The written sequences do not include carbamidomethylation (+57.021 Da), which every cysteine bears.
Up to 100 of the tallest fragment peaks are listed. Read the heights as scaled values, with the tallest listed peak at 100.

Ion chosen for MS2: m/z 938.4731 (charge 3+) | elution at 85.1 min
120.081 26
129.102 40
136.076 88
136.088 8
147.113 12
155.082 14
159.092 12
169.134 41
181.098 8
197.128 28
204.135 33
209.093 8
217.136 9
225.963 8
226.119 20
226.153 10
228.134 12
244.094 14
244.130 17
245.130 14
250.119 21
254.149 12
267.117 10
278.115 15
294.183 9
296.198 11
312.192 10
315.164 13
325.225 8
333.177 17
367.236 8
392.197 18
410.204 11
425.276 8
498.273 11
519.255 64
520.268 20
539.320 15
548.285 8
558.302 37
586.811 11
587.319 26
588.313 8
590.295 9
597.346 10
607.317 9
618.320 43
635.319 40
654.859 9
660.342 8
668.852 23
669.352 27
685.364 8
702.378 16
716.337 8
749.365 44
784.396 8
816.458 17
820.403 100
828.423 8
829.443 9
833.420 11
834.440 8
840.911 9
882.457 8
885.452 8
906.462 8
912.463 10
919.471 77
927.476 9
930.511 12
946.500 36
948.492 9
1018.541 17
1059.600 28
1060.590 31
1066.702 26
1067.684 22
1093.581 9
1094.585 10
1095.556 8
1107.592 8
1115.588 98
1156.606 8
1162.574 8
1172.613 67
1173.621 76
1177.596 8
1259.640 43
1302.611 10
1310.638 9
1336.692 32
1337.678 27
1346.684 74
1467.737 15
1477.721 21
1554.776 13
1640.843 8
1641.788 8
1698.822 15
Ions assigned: {"immonium F": 120.081, "y1-H2O": 129.102, "immonium Y": 136.076, "y1": 147.113, "internal GP": 155.082, "immonium W": 159.092, "internal PV-CO": 169.134, "internal PV": 197.128, "y2": 204.135, "internal PF-CO": 217.136, "b2-H2O": 226.119, "internal KP": 226.153, "internal IN": 228.134, "b2": 244.130, "internal PF": 245.130, "internal NY-CO": 250.119, "internal GPV": 254.149, "internal NY": 278.115, "internal PTL-H2O": 294.183, "internal PVV": 296.198, "internal PTL": 312.192, "y3-H2O": 315.164, "y3": 333.177, "internal PVVA": 367.236, "internal PFF": 392.197, "internal PTLI": 425.276, "internal PVVAM": 498.273, "y4": 519.255, "internal PTLIN": 539.320, "y10^2+": 558.302, "y11^2+": 586.811, "b10^2+": 587.319, "internal PFFPT": 590.295, "internal PVVAMV": 597.346, "y5": 618.320, "b5": 635.319, "b11-NH3^2+": 660.342, "b11^2+": 668.852, "b11^2+ 13C": 669.352, "internal PTLINY": 702.378, "y6": 749.365, "y7": 820.403, "b7": 833.420, "b15-H2O^2+": 840.911, "y8": 919.471, "b8": 946.500, "y9": 1018.541, "b9": 1059.600, "y10": 1115.588, "b10-NH3": 1156.606, "y11": 1172.613, "b10": 1173.621, "y12": 1259.640, "b11": 1336.692, "y13": 1346.684, "b12": 1467.737, "y14": 1477.721, "b13": 1554.776, "b14": 1641.788, "b15": 1698.822}
ID: DKPFFPTLINYMSSGPVVAMVWEGK (confidence 0.99)
Share of listed intensity explained: 79%
Observed mass: 2812.397 Da
Residues the ladder does not order: D1-K2, P3-F5, P6-T7

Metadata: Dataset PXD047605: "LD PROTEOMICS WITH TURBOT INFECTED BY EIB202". Taxon: Scophthalmus maximus. Sample conditions: material: liver lipid droplets; time: 48 hours post-injection; treatment: PBS injection (control). The peptides result from digestion with trypsin. The fragmentation method was HCD, and the measurements were made on Q Exactive HF.